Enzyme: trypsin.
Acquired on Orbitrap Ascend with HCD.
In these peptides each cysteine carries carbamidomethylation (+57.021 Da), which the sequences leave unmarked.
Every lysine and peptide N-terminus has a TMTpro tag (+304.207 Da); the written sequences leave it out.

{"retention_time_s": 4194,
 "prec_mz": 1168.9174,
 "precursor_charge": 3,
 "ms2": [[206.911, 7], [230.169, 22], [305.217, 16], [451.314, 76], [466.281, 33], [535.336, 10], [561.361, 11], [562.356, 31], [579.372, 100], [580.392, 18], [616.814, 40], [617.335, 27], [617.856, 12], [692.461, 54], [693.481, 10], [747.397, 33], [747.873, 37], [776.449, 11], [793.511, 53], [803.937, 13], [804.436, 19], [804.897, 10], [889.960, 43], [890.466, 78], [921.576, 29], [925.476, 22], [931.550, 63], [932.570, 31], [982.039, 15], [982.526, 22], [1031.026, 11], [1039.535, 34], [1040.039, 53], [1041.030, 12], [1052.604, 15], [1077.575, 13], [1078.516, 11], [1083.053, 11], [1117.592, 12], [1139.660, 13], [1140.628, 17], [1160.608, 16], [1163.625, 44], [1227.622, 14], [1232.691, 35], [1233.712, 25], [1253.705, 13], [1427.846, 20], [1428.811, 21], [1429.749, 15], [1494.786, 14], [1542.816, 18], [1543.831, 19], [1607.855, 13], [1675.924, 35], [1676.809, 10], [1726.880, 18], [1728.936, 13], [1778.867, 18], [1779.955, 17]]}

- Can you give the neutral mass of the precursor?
  The m/z less the proton mass (1.00728), all multiplied by 3, is 3503.730 Da.

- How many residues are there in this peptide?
  26 residues.

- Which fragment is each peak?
  451.314	y1
579.372	y2
692.461	y3
793.511	y4
921.576	y5
1052.604	y6
1139.660	y7
1253.705	y8
1726.880	y13
931.550	b5
466.281	b5^2+
616.814	b8^2+
803.937	b11^2+
1778.867	b13
889.960	b13^2+
925.476	b14^2+
1039.535	b16^2+
1083.053	b17^2+
562.356	y2-NH3
1031.026	b16-NH3^2+
305.217	intact tag
804.436	b11^2+ 13C
890.466	b13^2+ 13C
1040.039	b16^2+ 13C

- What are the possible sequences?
  RLLEDGEDFNLGDALDSSNSMQTIQK
Estimated confidence: 0.99
Runners-up: none found

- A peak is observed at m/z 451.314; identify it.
  The signal at m/z 451.314 corresponds to y1, namely the last residue (K), charge 1+.